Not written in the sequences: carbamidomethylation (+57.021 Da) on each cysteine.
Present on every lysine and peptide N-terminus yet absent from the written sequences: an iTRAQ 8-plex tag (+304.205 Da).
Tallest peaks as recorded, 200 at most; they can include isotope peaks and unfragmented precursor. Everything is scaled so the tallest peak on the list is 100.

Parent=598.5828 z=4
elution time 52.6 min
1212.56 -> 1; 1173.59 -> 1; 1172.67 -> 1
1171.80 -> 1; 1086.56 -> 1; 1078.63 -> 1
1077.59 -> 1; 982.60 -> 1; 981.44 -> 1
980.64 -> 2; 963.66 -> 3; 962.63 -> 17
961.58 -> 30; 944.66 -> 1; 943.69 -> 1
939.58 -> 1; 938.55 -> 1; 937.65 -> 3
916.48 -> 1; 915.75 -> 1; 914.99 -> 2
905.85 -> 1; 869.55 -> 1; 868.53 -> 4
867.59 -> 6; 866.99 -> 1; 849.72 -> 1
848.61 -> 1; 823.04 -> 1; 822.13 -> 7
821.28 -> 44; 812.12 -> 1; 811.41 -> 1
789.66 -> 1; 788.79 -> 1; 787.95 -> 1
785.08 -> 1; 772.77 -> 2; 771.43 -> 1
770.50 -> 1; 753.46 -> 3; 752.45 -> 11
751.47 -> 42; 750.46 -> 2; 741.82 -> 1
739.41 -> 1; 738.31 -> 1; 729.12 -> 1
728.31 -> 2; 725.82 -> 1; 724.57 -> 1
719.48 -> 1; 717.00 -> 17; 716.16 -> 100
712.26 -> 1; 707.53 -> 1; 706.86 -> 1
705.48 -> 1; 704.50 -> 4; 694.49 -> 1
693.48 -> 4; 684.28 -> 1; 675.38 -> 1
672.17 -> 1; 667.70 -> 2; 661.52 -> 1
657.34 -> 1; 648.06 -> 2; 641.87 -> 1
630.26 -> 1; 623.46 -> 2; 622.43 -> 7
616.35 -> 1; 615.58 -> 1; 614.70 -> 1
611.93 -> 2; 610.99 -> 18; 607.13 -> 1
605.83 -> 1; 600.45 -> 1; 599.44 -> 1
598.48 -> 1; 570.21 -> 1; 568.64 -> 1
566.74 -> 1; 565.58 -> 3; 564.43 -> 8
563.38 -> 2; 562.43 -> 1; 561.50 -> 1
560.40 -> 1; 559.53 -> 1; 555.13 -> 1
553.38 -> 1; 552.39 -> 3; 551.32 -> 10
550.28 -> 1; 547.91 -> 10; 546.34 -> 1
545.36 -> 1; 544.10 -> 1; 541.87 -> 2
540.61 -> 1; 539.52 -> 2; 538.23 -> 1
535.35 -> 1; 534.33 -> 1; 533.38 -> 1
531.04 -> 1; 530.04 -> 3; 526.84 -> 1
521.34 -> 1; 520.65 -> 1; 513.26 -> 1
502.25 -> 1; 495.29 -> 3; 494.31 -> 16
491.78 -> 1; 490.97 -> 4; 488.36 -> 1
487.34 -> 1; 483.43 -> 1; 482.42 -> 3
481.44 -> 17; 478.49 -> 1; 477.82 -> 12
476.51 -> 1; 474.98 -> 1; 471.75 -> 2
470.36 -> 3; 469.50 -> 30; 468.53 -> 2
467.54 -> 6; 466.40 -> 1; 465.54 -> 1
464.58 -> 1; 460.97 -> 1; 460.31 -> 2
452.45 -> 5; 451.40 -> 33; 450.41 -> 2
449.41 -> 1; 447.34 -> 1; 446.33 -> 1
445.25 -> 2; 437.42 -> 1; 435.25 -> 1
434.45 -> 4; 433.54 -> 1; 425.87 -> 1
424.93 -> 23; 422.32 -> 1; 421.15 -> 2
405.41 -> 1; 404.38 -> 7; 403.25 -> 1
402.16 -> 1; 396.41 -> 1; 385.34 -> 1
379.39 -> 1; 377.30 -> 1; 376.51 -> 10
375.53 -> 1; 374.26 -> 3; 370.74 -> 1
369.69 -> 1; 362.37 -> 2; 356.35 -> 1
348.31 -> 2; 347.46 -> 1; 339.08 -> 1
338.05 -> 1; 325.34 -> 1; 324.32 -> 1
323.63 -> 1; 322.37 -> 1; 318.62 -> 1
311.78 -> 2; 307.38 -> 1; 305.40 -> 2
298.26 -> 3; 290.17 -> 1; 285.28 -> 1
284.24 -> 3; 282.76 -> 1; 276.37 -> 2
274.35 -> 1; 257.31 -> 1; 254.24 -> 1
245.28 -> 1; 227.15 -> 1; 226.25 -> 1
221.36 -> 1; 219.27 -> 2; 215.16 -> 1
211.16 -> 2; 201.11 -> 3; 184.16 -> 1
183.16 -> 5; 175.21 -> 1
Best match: VM(ox)AEPIPLPADPM(ox)ELK (confidence 99%)
PTMs: oxidation on M2 and oxidation on M13
Molecular formula: C93[13C]14H179N23[15N]2O31S2
Calculated monoisotopic mass: 2390.3051 Da
Share of listed intensity explained: 61%
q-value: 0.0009
Measured neutral mass: 2390.302 Da
Stretches of unproven order: P7-L8, P9-D11, P12-M13
Annotation: 404.38 = b(1); 405.41 = b(1) 13C; 424.93 = b(5)^2; 434.45 = y(1)-NH3; 451.40 = y(1); 452.45 = y(1) 13C; 469.50 = y(5)^2; 481.44 = b(6)^2; 551.32 = b(2); 552.39 = b(2) 13C; 564.43 = y(2); 565.58 = y(2) 13C; 610.99 = y(8)^2; 622.43 = b(3); 623.46 = b(3) 13C; 693.48 = y(3); 694.49 = y(3) 13C; 716.16 = y(10)^2; 751.47 = b(4); 752.45 = b(4) 13C; 772.77 = y(11)^2; 821.28 = y(12)^2; 937.65 = y(5); 938.55 = y(5) 13C; 961.58 = b(6); 962.63 = b(6) 13C

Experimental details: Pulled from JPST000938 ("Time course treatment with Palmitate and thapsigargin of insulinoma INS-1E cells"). The analysed material came from Rattus rattus. Cleavage enzyme: trypsin. Instrument: LTQ Orbitrap Velos (fragmentation by CID). MS2 resolution: low (0.5 m/z tolerance).